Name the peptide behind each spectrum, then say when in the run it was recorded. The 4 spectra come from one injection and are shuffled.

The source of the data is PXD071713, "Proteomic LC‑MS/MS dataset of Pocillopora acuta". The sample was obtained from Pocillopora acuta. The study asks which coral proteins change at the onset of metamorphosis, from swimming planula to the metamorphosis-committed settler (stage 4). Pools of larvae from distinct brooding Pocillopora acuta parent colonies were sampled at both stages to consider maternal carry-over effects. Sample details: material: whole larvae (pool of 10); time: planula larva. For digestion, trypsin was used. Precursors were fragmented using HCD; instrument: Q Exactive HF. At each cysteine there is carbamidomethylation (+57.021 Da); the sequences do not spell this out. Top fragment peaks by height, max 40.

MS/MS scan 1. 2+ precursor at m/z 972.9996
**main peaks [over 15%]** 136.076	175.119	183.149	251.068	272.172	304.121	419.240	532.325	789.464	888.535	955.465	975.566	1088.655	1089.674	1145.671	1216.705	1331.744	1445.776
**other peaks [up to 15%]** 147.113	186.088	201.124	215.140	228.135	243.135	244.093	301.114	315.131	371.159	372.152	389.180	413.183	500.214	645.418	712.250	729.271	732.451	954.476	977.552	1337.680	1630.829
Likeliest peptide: AGADGQNDAGLSVGSLLFPR, 0.99
What each peak is: 975.566 is y9 | 1145.671 is y11 | 789.464 is y7 | 272.172 is y2 | 1216.705 is y12 | 1445.776 is y14 | 419.240 is y3 | 888.535 is y8 | 1331.744 is y13 | 175.119 is y1 | 1088.655 is y10 | 532.325 is y4 | 729.271 is b8 | 201.124 is internal LS | 732.451 is y6 | 301.114 is internal DGQ | 645.418 is y5 | 244.093 is internal GAD | 712.250 is b8-NH3 | 315.131 is b4 | 186.088 is internal GQ | 500.214 is b6 | 372.152 is b5
Retention time: 53.3 min

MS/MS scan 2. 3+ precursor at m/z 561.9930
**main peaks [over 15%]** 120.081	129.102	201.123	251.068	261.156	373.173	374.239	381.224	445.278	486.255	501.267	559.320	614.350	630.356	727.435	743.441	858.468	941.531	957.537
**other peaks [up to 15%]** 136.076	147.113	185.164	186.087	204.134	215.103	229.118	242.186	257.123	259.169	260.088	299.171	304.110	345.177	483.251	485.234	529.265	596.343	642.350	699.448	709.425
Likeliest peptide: LKSGDILVDLANALGGK, 0.99
What each peak is: 630.356 is y7 | 858.468 is y9 | 614.350 is b6 | 727.435 is b7 | 559.320 is y6 | 129.102 is y1-H2O | 261.156 is y3 | 941.531 is b9 | 743.441 is y8 | 374.239 is y4 | 957.537 is y10 | 501.267 is b5 | 201.123 is internal DI-CO | 445.278 is y5 | 373.173 is internal SGDI | 215.103 is internal VD | 242.186 is b2 | 147.113 is y1 | 260.088 is internal SGD | 204.134 is y2 | 257.123 is internal ANA | 596.343 is b6-H2O | 229.118 is internal DI | 299.171 is internal LAN | 709.425 is b7-H2O | 186.087 is internal AN
Retention time: 47.4 min

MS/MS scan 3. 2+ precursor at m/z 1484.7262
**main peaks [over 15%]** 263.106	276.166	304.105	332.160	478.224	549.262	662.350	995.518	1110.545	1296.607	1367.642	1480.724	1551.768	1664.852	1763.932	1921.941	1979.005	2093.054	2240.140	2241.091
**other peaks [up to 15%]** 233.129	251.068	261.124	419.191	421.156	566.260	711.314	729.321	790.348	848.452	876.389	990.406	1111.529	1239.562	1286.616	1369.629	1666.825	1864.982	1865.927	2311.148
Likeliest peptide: YFSPYAFNGGTVLAIAGEDFSVIASDTR, 0.99
What each peak is: 1367.642 is y13 | 1551.768 is y15 | 276.166 is y2 | 1664.852 is y16 | 1296.607 is y12 | 1480.724 is y14 | 2093.054 is y21 | 549.262 is y5 | 1979.005 is y20 | 995.518 is y9 | 2240.140 is y22 | 662.350 is y6 | 1763.932 is y17 | 332.160 is internal FSP | 1110.545 is y10 | 478.224 is y4 | 848.452 is y8 | 2311.148 is y23 | 261.124 is internal PY | 729.321 is b6 | 1864.982 is y18 | 711.314 is b6-H2O | 876.389 is b7 | 233.129 is internal PY-CO | 419.191 is internal SPYA
Retention time: 59.4 min

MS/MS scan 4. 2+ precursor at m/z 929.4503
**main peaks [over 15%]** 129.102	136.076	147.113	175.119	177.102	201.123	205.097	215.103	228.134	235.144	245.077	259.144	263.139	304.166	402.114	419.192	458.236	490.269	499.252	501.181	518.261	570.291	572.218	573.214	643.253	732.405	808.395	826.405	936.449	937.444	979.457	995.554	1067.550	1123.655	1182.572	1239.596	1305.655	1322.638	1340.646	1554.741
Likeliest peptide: GFVDVTGDLQGAQAHTEL, 0.99
What each peak is: 1340.646 is y13 | 419.192 is b4 | 205.097 is b2 | 1239.596 is y12 | 826.405 is y8 | 177.102 is a2 | 499.252 is y4 | 1067.550 is y10 | 937.444 is y9-NH3 | 304.166 is b3 | 518.261 is b5 | 1554.741 is y15 | 215.103 is internal VD | 570.291 is y5 | 936.449 is y9-H2O | 490.269 is a5 | 808.395 is y8-H2O | 1182.572 is y11 | 1322.638 is y13-H2O | 201.123 is internal VT
Retention time: 36.2 min